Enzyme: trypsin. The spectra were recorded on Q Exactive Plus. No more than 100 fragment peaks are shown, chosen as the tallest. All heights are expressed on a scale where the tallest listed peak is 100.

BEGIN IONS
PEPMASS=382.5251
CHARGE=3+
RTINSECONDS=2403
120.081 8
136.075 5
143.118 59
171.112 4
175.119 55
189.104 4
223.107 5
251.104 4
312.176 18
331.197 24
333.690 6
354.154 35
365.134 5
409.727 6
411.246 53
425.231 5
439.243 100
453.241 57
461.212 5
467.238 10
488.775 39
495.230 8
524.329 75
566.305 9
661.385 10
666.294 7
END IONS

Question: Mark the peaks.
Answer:
439.243: y7-H3PO4²⁺
524.329: y4
143.118: a2
175.119: y1
411.246: y3
488.775: y8-H3PO4²⁺
331.197: y5²⁺
312.176: y2
661.385: y5
120.081: imm. F
171.112: b2

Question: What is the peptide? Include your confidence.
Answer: AVS[Phospho]FHLVHR, high

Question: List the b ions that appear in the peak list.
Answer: b2.

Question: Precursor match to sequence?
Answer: Error in ppm: -0.7 (calculated m/z 382.5254).

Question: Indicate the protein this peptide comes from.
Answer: Protein LTV1 homolog (LTV1, Q96GA3), residues 15 to 23.

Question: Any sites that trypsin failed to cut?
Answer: Zero missed sites.